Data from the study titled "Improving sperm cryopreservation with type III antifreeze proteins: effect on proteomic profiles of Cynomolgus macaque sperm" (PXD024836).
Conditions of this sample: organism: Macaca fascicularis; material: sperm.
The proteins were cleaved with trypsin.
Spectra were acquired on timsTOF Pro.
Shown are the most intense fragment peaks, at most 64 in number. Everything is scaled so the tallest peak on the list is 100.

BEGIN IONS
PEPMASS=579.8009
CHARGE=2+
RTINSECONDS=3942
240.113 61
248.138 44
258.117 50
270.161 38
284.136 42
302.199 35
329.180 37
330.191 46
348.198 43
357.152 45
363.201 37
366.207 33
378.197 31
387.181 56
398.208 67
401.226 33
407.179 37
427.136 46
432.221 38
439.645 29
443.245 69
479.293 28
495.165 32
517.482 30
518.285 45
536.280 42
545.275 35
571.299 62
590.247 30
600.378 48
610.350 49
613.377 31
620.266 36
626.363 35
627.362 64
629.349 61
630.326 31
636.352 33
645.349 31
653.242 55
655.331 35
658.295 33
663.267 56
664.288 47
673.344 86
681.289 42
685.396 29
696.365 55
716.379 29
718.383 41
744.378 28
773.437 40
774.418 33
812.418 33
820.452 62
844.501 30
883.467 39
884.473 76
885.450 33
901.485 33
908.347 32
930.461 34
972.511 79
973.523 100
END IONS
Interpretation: WAQFFIHPL
Conf.: 0.99
Mods: none
Elemental formula: C60H79N13O11
Intensity explained: 21%
Backbone bonds with an ion: 7 of 8
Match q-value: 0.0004
Measured neutral mass: 1157.587 Da
Cleavage: one end was not made by the enzyme
Annotation: b2-H2O (240.113) | b2 (258.117) | y3-H2O (348.198) | y3 (366.207) | y4 (479.293) | prec-NH3(2+) (571.299) | y5 (626.363) | y6 (773.437) | y7-NH3 (884.473) | y7 (901.485) | b7 (930.461) | y8 (972.511)